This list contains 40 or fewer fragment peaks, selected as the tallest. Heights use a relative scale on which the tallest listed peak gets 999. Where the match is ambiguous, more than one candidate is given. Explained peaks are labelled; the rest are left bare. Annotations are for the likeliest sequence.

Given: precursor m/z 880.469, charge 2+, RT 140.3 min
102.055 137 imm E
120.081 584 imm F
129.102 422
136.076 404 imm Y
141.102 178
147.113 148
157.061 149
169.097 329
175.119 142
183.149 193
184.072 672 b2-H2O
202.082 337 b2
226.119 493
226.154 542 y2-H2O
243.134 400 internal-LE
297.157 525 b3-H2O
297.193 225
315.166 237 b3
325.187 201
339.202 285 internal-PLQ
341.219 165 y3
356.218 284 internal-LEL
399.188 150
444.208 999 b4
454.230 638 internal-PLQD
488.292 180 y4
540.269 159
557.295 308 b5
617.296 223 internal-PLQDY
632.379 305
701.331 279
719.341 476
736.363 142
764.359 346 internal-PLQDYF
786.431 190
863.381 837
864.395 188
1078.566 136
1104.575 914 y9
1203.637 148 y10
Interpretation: [Carbamidomethyl]-GSLELVPLQDYFPKP
Est. probability: 65%
Next best: none

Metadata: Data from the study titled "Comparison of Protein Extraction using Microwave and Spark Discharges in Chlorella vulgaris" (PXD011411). Organism(s): Chlorella vulgaris. The study compares protein extraction from the green alga Chlorella vulgaris by classical microwave treatment and by a self-developed spark discharge (plasma), and looks at protein modifications to judge which method is gentler. Proteins were recovered from the supernatant and the pellet, processed either directly after treatment or after 2 h incubation on ice. Experimental condition: material: whole cells; treatment: spark discharge; extract: pellet; time: directly processed. enzyme=trypsin. MS2 spectra: HCD, acquired on Q Exactive.